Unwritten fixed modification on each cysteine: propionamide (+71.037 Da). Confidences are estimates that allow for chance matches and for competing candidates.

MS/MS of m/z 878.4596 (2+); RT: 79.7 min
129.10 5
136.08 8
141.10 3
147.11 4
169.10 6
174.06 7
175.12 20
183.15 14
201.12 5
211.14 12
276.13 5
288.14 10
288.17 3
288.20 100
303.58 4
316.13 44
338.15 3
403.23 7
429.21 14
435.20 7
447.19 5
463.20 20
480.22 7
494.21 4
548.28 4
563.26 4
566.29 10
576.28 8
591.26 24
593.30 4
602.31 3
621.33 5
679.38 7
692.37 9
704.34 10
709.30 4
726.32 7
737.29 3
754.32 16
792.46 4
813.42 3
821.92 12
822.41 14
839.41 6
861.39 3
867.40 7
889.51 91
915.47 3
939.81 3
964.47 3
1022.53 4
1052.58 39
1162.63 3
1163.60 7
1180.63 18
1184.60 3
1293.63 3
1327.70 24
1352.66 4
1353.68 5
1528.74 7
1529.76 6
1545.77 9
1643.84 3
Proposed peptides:
1. IPW[Dioxidation]FQYPIIYDIR (0.90)
Modified residues: dioxidation on W3
Chemical formula: C87H122N18O21
Monoisotopic mass: 1754.9032 Da
Precursor mass error: +0.8 ppm
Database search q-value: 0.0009
Stretches of unproven order: none
Peak assignments: 175.12 [y1] | 288.20 [y2] | 403.23 [y3] | 566.29 [y4] | 679.38 [y5] | 792.46 [y6] | 889.51 [y7] | 1052.58 [y8] | 1180.63 [y9] | 1327.70 [y10] | 1545.77 [y11] | 821.92 [y12^2] | 211.14 [b2] | 429.21 [b3] | 576.28 [b4] | 704.34 [b5] | 867.40 [b6] | 1353.68 [b10] | 548.28 [y4-H2O] | 1162.63 [y9-H2O] | 1163.60 [y9-NH3] | 1528.74 [y11-NH3] | 183.15 [a2] | 839.41 [a6] | 276.13 [internal-FQ] | 316.13 [internal-PW[Dioxidation]] | 463.20 [internal-PW[Dioxidation]F] | 494.21 [internal-W[Dioxidation]FQ] | 591.26 [internal-PW[Dioxidation]FQ] | 754.32 [internal-PW[Dioxidation]FQY] | 136.08 [Y immonium]

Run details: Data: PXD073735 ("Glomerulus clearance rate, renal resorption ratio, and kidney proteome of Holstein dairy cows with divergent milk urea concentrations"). Organism(s): Bos taurus. The sample: strain: German Holstein; material: kidney cortex and medulla; medium: total mixed ration, 15% crude protein. The proteins underwent trypsin digestion. Acquisition was done on Q Exactive HF.